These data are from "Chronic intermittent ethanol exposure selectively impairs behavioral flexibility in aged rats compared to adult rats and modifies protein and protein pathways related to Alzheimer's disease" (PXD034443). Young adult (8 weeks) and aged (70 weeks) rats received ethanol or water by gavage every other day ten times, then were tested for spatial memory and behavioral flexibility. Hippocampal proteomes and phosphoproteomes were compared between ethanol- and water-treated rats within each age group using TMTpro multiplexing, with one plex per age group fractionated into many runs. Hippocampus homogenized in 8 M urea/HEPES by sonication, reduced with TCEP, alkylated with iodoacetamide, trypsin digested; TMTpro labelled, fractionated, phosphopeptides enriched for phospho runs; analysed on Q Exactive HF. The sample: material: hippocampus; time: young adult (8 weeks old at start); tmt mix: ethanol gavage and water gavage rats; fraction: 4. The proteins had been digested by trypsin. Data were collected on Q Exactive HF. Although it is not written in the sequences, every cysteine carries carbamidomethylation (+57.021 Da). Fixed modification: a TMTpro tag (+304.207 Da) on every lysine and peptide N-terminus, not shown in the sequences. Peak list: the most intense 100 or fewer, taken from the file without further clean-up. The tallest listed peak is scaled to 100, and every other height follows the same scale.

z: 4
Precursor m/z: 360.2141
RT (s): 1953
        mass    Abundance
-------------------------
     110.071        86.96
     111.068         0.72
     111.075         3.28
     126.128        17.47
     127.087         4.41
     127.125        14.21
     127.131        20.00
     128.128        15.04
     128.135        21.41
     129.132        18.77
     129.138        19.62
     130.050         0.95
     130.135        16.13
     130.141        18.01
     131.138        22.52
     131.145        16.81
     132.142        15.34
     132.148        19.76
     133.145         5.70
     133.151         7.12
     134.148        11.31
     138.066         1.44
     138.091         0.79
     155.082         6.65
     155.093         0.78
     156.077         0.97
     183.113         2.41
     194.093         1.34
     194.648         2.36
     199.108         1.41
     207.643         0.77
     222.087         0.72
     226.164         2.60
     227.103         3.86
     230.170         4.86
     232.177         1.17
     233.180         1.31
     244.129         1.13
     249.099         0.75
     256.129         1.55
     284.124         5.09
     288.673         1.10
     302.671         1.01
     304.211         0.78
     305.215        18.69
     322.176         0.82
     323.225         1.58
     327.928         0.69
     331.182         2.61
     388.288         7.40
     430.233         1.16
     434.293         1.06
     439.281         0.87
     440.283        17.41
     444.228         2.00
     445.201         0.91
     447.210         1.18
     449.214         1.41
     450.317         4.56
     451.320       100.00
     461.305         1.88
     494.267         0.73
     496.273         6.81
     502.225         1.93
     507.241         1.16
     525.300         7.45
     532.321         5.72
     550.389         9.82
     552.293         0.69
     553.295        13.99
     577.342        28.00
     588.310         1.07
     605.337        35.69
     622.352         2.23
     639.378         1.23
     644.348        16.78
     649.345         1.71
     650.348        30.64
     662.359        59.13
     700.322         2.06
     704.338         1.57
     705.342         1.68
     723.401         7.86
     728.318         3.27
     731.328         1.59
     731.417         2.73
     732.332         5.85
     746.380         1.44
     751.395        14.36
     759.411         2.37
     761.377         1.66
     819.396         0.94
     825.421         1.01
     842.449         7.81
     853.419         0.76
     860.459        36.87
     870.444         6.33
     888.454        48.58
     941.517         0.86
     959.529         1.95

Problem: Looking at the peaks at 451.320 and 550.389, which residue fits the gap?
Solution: The spacing of 99.069 matches valine (V), whose residue mass is 99.068.

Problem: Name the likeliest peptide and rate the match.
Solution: HYGPEVK, firm

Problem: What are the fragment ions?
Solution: 110.071 H immonium, 111.075 H immonium iso1, 126.128 reporter, 127.087 int. GP-CO, 127.125 reporter, 127.131 reporter, 128.128 reporter, 128.135 reporter, 129.132 reporter, 129.138 reporter, 130.135 reporter, 130.141 reporter, 131.138 reporter, 131.145 reporter, 132.142 reporter, 132.148 reporter, 133.145 reporter, 133.151 reporter, 134.148 reporter, 155.082 int. GP, 199.108 int. PE-CO, 226.164 y1(2+), 227.103 int. PE, 284.124 int. GPE, 305.215 cleaved tag, 434.293 y1-NH3, 451.320 y1, 494.267 b6(2+), 550.389 y2, 577.342 a2, 605.337 b2, 644.348 b3-H2O, 662.359 b3, 731.417 a4, 759.411 b4, 860.459 a5, 870.444 b5-H2O, 888.454 b5

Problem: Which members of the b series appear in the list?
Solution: b2, b3, b4, b5 and b6.

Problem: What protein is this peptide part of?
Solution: Dedicator of cytokinesis 9 (Dock9, F1LSM8), residues 793 to 799.

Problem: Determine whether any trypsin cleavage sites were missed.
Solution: No.

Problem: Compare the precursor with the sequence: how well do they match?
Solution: The error is 0.0 ppm, given a calculated m/z of 360.2141.